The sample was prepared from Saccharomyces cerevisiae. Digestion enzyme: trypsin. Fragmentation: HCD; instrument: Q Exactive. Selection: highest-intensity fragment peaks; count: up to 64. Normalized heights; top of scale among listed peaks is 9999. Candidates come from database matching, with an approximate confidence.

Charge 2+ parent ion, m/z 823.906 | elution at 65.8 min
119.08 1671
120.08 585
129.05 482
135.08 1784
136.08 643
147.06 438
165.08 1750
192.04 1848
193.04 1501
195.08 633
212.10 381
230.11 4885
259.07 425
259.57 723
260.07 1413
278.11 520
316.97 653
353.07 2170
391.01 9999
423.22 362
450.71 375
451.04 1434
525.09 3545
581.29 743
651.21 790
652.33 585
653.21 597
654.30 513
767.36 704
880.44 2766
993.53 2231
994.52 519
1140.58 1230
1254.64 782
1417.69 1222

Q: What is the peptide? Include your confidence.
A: {"TQYNFIIDASAFEK": 0.99}

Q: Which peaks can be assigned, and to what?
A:
y3 423.22
y5 581.29
y6 652.33
y9 993.53
y10 1140.58
y11 1254.64
y12 1417.69
b2 230.11
b5 654.30
b6 767.36
b7 880.44
b2-H2O 212.10
immonium F 120.08
immonium Y 136.08